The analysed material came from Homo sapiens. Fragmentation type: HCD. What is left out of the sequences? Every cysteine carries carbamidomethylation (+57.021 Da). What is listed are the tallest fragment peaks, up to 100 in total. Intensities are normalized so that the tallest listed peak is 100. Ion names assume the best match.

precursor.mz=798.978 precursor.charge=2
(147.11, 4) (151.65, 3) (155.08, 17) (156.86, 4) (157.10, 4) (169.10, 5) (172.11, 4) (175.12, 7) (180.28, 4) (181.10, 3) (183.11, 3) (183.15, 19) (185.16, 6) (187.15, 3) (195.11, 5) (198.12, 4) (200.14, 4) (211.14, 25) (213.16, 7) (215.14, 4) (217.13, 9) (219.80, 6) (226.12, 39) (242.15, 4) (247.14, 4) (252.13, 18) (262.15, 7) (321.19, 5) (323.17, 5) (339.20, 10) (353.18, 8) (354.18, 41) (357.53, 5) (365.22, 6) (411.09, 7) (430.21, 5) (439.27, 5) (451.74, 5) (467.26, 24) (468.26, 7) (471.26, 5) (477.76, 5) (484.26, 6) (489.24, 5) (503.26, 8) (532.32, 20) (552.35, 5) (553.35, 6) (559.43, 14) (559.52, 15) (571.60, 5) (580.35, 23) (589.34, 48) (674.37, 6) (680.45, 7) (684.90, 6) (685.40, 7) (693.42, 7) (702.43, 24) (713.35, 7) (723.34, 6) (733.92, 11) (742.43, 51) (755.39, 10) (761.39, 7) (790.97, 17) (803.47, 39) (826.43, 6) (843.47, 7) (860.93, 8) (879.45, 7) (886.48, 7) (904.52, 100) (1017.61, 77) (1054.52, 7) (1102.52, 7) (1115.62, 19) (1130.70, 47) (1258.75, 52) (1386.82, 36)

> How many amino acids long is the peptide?
Peptide length = 14 residues.

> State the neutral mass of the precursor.
M = (m/z − 1.00728) × 2 = 1595.941 Da.

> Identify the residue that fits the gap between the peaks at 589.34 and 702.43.
That is a gap of 113.09, so it matches leucine or isoleucine (L/I) (residue mass 113.08).

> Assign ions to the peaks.
175.12 -> y1, 532.32 -> y4, 589.34 -> y5, 702.43 -> y6, 803.47 -> y7, 904.52 -> y8, 1017.61 -> y9, 1130.70 -> y10, 1258.75 -> y11, 742.43 -> y13++, 211.14 -> b2, 339.20 -> b3, 467.26 -> b4, 580.35 -> b5, 693.42 -> b6, 685.40 -> y6-NH3, 684.90 -> y12-H2O++, 733.92 -> y13-NH3++, 321.19 -> b3-H2O, 183.15 -> a2, 552.35 -> a5, 155.08 -> int(GP), 198.12 -> int(PQ-CO), 215.14 -> int(LT), 226.12 -> int(PQ), 242.15 -> int(QL), 354.18 -> int(PQQ)

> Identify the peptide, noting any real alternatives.
IPQQLLTTLGPLFR
Est. probability: 99%

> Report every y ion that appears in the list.
y1, y4, y5, y6, y7, y8, y9, y10, y11 and y13.

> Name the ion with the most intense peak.
m/z 904.52 is identified as y8, representing the last 8 residues (TTLGPLFR), charge 1+.